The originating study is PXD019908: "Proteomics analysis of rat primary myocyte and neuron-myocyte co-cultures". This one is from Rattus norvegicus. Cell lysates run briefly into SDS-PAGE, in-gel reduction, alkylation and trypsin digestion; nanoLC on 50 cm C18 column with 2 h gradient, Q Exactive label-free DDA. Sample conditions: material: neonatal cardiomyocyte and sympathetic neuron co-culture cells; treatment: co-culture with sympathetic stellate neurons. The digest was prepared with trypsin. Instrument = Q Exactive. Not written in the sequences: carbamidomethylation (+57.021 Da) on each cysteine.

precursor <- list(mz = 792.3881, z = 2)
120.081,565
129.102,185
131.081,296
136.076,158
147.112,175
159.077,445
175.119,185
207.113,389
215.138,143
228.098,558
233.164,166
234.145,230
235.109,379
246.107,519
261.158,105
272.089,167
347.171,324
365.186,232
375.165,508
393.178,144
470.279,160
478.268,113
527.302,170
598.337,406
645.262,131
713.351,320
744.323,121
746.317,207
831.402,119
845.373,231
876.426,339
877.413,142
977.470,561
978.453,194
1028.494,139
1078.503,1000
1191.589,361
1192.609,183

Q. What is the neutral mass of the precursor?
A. The expression (m/z − 1.00728) × 2 evaluates to 1582.762 Da.

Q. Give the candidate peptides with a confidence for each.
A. SASFLTTYDAGHVSK - confident

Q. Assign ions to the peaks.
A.
147.112: y1
234.145: y2
470.279: y4
527.302: y5
598.337: y6
713.351: y7
876.426: y8
977.470: y9
1078.503: y10
1191.589: y11
159.077: b2
246.107: b3
393.178: b4
129.102: y1-H2O
228.098: b3-H2O
375.165: b4-H2O
131.081: a2
207.113: SF-CO internal
215.138: LT internal
233.164: FL-CO internal
235.109: SF internal
261.158: FL internal
120.081: imm. F
136.076: imm. Y

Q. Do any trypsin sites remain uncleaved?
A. None.

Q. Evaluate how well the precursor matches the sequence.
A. That is an error of -0.7 ppm, since the calculated m/z is 792.3886.

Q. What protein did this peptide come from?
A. Lysosome-associated membrane glycoprotein 1 (Lamp1, P14562), residues 42 to 56.

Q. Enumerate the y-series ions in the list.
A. y1, y2, y4, y5, y6, y7, y8, y9, y10 and y11.